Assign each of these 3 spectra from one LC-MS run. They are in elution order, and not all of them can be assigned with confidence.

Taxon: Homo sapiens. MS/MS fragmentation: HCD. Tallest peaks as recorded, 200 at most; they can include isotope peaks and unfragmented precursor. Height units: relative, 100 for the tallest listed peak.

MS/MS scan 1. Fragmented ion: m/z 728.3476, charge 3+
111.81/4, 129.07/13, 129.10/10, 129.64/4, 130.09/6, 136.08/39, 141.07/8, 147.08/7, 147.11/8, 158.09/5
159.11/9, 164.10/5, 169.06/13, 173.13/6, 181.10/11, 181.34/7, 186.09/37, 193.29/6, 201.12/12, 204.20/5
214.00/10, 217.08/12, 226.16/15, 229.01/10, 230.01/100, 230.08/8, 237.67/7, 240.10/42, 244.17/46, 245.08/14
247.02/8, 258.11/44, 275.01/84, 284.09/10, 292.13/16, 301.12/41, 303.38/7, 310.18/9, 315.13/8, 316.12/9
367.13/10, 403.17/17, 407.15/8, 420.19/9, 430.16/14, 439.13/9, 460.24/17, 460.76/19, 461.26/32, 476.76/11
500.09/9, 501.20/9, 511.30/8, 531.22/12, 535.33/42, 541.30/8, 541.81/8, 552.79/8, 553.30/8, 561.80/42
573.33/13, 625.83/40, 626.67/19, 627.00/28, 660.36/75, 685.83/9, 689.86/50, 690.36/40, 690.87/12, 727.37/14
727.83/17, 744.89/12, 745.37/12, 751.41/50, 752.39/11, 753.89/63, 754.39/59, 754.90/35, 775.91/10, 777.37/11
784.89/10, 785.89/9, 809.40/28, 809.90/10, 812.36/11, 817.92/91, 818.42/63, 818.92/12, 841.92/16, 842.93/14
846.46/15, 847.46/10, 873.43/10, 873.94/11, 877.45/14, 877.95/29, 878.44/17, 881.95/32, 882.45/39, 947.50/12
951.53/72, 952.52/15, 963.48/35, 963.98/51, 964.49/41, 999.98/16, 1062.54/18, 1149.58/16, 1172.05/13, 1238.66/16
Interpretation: QEYQQKM(ox)SRFHQDWQK
Match confidence: 60%
Fragment assignments:
147.11 y1
461.26 y3
258.11 b2
129.10 y1-H2O
130.09 y1-NH3
240.10 b2-H2O
403.17 b3-H2O
531.22 b4-H2O
136.08 Imm-Y

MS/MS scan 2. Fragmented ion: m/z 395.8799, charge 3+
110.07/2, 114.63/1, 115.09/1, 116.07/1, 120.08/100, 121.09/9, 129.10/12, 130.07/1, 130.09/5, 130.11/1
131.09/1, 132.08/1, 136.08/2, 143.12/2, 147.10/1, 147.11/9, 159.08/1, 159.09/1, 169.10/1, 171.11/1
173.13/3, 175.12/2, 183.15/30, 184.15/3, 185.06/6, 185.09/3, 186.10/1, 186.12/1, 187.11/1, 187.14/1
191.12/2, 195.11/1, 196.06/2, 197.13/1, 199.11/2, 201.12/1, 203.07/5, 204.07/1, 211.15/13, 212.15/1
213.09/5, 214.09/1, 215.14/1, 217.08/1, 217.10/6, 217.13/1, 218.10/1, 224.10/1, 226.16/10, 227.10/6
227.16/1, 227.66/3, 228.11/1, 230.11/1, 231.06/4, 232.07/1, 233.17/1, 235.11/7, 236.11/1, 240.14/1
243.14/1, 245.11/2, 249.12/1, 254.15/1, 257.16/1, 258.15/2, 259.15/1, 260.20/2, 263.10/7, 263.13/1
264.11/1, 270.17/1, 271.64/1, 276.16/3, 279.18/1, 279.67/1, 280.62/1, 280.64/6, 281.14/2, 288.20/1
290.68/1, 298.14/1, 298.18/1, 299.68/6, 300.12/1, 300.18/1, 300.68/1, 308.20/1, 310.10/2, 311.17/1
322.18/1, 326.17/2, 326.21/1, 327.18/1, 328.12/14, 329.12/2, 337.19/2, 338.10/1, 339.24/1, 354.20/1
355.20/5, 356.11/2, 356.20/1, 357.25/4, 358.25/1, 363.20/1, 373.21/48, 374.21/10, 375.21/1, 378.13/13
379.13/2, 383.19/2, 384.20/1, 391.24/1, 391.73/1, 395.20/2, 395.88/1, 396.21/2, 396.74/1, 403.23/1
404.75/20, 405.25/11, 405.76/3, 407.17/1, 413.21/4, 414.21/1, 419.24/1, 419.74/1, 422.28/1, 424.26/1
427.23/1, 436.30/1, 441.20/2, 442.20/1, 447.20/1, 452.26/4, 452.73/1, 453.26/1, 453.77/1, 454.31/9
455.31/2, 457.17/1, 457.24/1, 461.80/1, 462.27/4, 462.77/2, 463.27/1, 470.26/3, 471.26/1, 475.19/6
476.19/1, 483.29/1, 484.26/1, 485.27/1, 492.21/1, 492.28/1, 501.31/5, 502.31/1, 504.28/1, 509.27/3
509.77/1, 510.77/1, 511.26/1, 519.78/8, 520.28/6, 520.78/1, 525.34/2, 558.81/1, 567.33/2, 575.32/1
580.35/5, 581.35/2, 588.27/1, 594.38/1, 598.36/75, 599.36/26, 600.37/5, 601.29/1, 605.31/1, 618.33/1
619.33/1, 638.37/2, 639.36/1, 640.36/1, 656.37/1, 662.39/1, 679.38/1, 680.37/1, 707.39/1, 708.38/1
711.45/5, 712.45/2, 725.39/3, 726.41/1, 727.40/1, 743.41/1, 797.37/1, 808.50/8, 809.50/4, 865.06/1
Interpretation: FDDPIPKPEK
Match confidence: 99%
PTMs: none | Precursor mass error: +8.5 ppm
Fragment assignments:
147.11 y1
276.16 y2
373.21 y3
187.11 y3^2
501.31 y4
598.36 y5
299.68 y5^2
711.45 y6
808.50 y7
404.75 y7^2
270.17 y7^3
462.27 y8^2
519.78 y9^2
263.10 b2
378.13 b3
475.19 b4
588.27 b5
129.10 y1-H2O
130.09 y1-NH3
258.15 y2-H2O
355.20 y3-H2O
483.29 y4-H2O
580.35 y5-H2O
290.68 y5-H2O^2
457.17 b4-H2O
511.26 b9-H2O^2
235.11 a2
395.88 prec^3
183.15 int. PI-CO
185.09 int. DP-CO
199.11 int. PE-CO
203.07 int. DD-CO
211.15 int. PI
213.09 int. DP
226.16 int. PK
227.10 int. PE
231.06 int. DD
308.20 int. PIP
326.17 int. DPI
328.12 int. DDP
339.24 int. IPK
436.30 int. PIPK
441.20 int. DDPI
452.26 int. PKPE
662.39 int. PIPKPE
120.08 Imm-F
121.09 Imm-F isotope
130.11 y1-H2O isotope
131.09 y1-NH3 isotope
184.15 int. PI-CO isotope
186.10 int. DP-CO isotope
204.07 int. DD-CO isotope
212.15 int. PI isotope
214.09 int. DP isotope
227.16 int. PK isotope
228.11 int. PE isotope
232.07 int. DD isotope
236.11 a2 isotope
259.15 y2-H2O isotope
264.11 b2 isotope
300.18 y5^2 isotope
300.68 y5^2 2nd isotope
327.18 int. DPI isotope
329.12 int. DDP isotope
356.20 y3-H2O isotope
374.21 y3 isotope
375.21 y3 2nd isotope
379.13 b3 isotope
405.25 y7^2 isotope
405.76 y7^2 2nd isotope
442.20 int. DDPI isotope
453.26 int. PKPE isotope
462.77 y8^2 isotope
463.27 y8^2 2nd isotope
476.19 b4 isotope
502.31 y4 isotope
520.28 y9^2 isotope
520.78 y9^2 2nd isotope
599.36 y5 isotope
600.37 y5 2nd isotope
712.45 y6 isotope
809.50 y7 isotope

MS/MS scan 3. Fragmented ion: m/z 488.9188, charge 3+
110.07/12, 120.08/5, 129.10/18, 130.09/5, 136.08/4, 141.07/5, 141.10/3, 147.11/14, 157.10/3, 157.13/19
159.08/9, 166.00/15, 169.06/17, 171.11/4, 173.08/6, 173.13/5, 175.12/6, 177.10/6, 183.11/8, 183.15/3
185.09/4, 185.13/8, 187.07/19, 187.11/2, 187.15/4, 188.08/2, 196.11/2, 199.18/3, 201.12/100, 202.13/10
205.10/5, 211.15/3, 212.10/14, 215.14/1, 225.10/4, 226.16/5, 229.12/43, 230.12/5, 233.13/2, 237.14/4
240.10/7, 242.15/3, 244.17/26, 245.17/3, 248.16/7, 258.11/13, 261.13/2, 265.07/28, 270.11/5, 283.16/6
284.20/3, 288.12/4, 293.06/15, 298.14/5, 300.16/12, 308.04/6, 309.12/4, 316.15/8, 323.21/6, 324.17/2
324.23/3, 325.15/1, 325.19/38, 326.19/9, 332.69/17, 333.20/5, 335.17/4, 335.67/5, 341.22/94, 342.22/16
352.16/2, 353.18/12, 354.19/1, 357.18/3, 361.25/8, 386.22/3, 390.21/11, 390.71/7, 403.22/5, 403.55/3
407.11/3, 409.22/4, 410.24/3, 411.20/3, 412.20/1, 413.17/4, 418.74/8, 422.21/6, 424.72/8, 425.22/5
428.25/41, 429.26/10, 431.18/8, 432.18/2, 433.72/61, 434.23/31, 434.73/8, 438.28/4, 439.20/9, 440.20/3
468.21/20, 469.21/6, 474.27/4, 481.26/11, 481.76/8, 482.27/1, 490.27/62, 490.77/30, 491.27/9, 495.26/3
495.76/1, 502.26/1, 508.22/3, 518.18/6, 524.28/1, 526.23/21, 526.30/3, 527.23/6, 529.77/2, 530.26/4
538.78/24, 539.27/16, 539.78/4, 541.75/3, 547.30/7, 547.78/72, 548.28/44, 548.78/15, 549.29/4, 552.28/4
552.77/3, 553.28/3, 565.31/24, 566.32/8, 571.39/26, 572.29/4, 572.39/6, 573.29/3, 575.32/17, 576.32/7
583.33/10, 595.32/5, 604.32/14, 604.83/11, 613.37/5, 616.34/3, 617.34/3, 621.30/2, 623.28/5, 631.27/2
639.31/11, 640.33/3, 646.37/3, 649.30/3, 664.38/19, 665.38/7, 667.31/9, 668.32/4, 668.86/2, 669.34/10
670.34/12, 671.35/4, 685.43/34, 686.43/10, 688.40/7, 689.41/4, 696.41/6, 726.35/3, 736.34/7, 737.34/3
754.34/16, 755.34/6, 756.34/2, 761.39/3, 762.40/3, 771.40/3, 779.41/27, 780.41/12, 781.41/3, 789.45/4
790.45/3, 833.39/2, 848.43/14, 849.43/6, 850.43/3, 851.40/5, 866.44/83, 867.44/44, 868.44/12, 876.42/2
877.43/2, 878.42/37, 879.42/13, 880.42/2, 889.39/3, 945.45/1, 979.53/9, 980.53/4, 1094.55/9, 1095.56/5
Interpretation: EGALDLSDVHSPPK
Match confidence: 99%
PTMs: none | Precursor mass error: +6.1 ppm
Fragment assignments:
147.11 y1
244.17 y2
341.22 y3
171.11 y3^2
428.25 y4
565.31 y5
283.16 y5^2
664.38 y6
332.69 y6^2
779.41 y7
390.21 y7^2
866.44 y8
433.72 y8^2
979.53 y9
1094.55 y10
547.78 y10^2
604.32 y11^2
403.22 y11^3
187.07 b2
258.11 b3
129.10 y1-H2O
130.09 y1-NH3
226.16 y2-H2O
323.21 y3-H2O
547.30 y5-H2O
646.37 y6-H2O
761.39 y7-H2O
848.43 y8-H2O
424.72 y8-H2O^2
481.26 y9-H2O^2
538.78 y10-H2O^2
595.32 y11-H2O^2
169.06 b2-H2O
240.10 b3-H2O
353.18 b4-H2O
468.21 b5-H2O
159.08 a2
157.10 int. SP-CO
157.13 int. AL-CO
173.13 int. LS-CO
183.11 int. LS-H2O
185.09 int. SP
185.13 int. AL
201.12 int. LS
225.10 int. HS
229.12 int. LD
237.14 int. VH
242.15 int. GAL
298.14 int. DLS-H2O
300.16 int. ALD
316.15 int. DLS
352.16 int. DVH
357.18 int. GALD
431.18 int. DLSD
439.20 int. SDVH
110.07 Imm-H
188.08 b2 isotope
202.13 int. LS isotope
230.12 int. LD isotope
245.17 y2 isotope
333.20 y6^2 isotope
342.22 y3 isotope
354.19 b4-H2O isotope
390.71 y7^2 isotope
425.22 y8-H2O^2 isotope
429.26 y4 isotope
432.18 int. DLSD isotope
434.23 y8^2 isotope
434.73 y8^2 2nd isotope
440.20 int. SDVH isotope
469.21 b5-H2O isotope
481.76 y9-H2O^2 isotope
482.27 y9-H2O^2 2nd isotope
539.27 y10-H2O^2 isotope
539.78 y10-H2O^2 2nd isotope
548.28 y10^2 isotope
548.78 y10^2 2nd isotope
549.29 y10^2 3rd isotope
566.32 y5 isotope
604.83 y11^2 isotope
665.38 y6 isotope
762.40 y7-H2O isotope
780.41 y7 isotope
781.41 y7 2nd isotope
849.43 y8-H2O isotope
867.44 y8 isotope
868.44 y8 2nd isotope
980.53 y9 isotope
1095.56 y10 isotope